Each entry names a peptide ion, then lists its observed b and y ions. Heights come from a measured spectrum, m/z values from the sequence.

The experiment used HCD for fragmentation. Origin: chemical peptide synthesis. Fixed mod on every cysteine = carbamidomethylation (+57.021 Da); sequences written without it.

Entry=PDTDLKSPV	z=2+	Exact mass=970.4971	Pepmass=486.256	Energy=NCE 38
#mz	Rel. Int.	Annotation
118.0863	30	y1
213.0870	330	b2
215.1390	999	y2
302.1711	150	y3
314.1347	100	b3
429.1616	410	b4
430.2660	50	y4
542.2457	80	b5
670.3406	30	b6
757.3727	50	b7
$$$$

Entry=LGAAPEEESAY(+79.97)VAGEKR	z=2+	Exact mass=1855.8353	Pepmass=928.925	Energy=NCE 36
#mz	Rel. Int.	Annotation
171.1128	529	b2
175.1190	310	y1
242.1499	999	b3
303.2139	430	y2
313.1870	110	b4
432.2565	60	y3
487.2288	10	y8²⁺
489.2780	260	y4
530.7448	40	y9²⁺
560.3151	360	y5
595.2661	10	y10²⁺
659.3835	300	y6
659.7874	40	y11²⁺
724.3087	50	y12²⁺
772.8351	539	y13²⁺
808.3536	60	y14²⁺
902.4131	310	y7
973.4503	310	y8
1060.4823	739	y9
1189.5249	180	y10
1318.5675	140	y11
1447.6101	100	y12
1544.6628	320	y13
$$$$

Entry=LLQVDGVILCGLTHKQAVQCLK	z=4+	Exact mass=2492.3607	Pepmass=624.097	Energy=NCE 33
#mz	Rel. Int.	Annotation
147.1128	277	y1
227.1754	307	b2
260.1969	61	y2
355.2340	108	b3
420.2275	108	y3
514.9341	108	y13³⁺
548.2861	123	y4
556.3057	61	y9²⁺
590.3235	61	y15³⁺
606.8295	123	y10²⁺
623.3463	492	y16³⁺
626.3508	123	b6
647.3545	61	y5
663.3715	138	y11²⁺
718.3916	138	y6
725.4192	230	b7
771.8976	968	y13²⁺
828.4396	999	y14²⁺
838.5033	77	b8
846.4502	169	y7
884.9817	676	y15²⁺
963.0266	200	y17²⁺
974.5452	138	y8
1020.5401	400	y18²⁺
1070.0743	123	y19²⁺
1212.6517	77	y10
$$$$

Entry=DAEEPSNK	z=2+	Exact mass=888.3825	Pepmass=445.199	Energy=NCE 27
#mz	Rel. Int.	Annotation
147.1128	50	y1
187.0713	310	b2
223.1239	80	y4²⁺
261.1557	60	y2
316.1139	110	b3
348.1878	50	y3
445.2405	999	y4
574.2831	190	y5
703.3257	330	y6
$$$$

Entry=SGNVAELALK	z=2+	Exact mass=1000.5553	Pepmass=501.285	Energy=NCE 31
#mz	Rel. Int.	Annotation
145.0608	180	b2
147.1128	130	y1
259.1037	440	b3
260.1969	160	y2
331.2340	160	y3
358.1721	80	b4
429.2092	20	b5
444.3181	160	y4
573.3607	270	y5
644.3978	999	y6
743.4662	240	y7
857.5091	70	y8
914.5306	40	y9
$$$$

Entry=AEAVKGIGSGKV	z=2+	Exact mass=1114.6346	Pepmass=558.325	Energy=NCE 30
#mz	Rel. Int.	Annotation
118.0863	80	y1
201.0870	799	b2
246.1812	150	y2
272.1241	999	b3
303.2027	130	y3
371.1925	420	b4
373.2320	70	y8²⁺
390.2347	40	y4
422.7662	70	y9²⁺
447.2562	300	y5
458.2847	919	y10²⁺
499.7851	120	b11²⁺
522.8060	270	y11²⁺
556.3090	110	b6
560.3402	60	y6
617.3617	779	y7
669.3930	260	b7
726.4145	120	b8
745.4567	759	y8
813.4465	140	b9
844.5251	280	y9
870.4680	250	b10
915.5622	440	y10
$$$$

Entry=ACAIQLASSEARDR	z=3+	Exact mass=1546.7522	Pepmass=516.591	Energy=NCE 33
#mz	Rel. Int.	Annotation
175.1190	310	y1
232.0750	280	b2
259.1457	20	y4²⁺
290.1459	20	y2
303.1122	170	b3
410.6990	50	y7²⁺
416.1962	10	b4
446.2176	120	y8²⁺
502.7596	180	y9²⁺
566.7889	500	y10²⁺
623.3309	500	y11²⁺
658.8495	999	y12²⁺
733.3588	60	y6
738.8648	80	y13²⁺
820.3907	30	y7
891.4279	30	y8
1004.5120	20	y9
$$$$

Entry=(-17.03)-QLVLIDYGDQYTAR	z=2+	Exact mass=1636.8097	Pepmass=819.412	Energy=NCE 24
#mz	Rel. Int.	Annotation
175.1190	60	y1
246.1561	70	y2
324.1918	300	b3
347.2037	70	y3
437.2758	769	b4
487.2223	20	y8²⁺
510.2671	60	y4
550.3599	290	b5
601.2778	40	y10²⁺
638.3256	40	y5
657.8199	80	y11²⁺
665.3868	120	b6
707.3541	20	y12²⁺
753.3526	60	y6
810.3741	410	y7
828.4502	30	b7
973.4374	290	y8
1088.4644	999	y9
1201.5483	240	y10
1291.6205	30	b11
1314.6324	20	y11
$$$$